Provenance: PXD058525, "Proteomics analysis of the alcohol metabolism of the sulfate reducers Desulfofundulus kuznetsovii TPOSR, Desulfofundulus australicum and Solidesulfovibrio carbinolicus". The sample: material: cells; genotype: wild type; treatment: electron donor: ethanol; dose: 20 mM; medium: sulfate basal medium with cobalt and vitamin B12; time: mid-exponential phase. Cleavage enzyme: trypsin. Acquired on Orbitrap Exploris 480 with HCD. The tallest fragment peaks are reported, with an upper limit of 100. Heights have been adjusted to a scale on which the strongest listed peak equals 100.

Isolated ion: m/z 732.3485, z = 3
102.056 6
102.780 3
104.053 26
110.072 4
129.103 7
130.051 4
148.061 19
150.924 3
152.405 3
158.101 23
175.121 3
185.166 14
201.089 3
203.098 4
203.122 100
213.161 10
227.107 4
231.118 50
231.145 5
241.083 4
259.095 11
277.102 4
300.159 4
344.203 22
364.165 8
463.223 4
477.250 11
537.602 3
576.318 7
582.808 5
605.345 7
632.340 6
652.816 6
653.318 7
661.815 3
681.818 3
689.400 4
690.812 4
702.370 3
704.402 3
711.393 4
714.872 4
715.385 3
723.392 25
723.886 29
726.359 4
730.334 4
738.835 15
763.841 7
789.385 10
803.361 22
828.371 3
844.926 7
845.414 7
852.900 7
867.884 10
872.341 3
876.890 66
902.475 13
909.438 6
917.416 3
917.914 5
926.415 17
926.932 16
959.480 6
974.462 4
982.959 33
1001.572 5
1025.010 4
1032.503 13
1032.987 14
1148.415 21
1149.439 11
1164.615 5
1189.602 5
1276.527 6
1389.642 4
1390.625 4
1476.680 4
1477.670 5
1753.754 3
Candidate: MVIVPEHLKPKDEDDGDEE
Match confidence: 0.99
Modified residues: none; Error: +6.2 ppm; Share of listed intensity explained: 59%; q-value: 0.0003; Source protein: 4Fe-4S ferredoxin-type domain-containing protein (C3Y92_14620, A0A4P6HQF7); Location: 451-469; Observed mass: 2194.024 Da
Labelled peaks:
- imm. E, 102.056
- imm. M, 104.053
- imm. H, 110.072
- y1-H2O, 130.051
- y1, 148.061
- internal-VI-CO, 185.166
- a2, 203.122
- internal-VI, 213.161
- internal-PE, 227.107
- b2, 231.118
- y2-H2O, 259.095
- y2, 277.102
- b3, 344.203
- internal-PEH, 364.165
- internal-PEHL, 477.250
- internal-PEHLK, 605.345
- precursor-H2O+++, 726.359
- y13++, 763.841
- y14++, 828.371
- y15-H2O++, 867.884
- y15++, 876.890
- b16++, 902.475
- y16-H2O++, 917.416
- y16-NH3++, 917.914
- y16++, 926.415
- y17-NH3++, 974.462
- y17++, 982.959
- y18++, 1032.503
- y10, 1148.415
- y11, 1276.527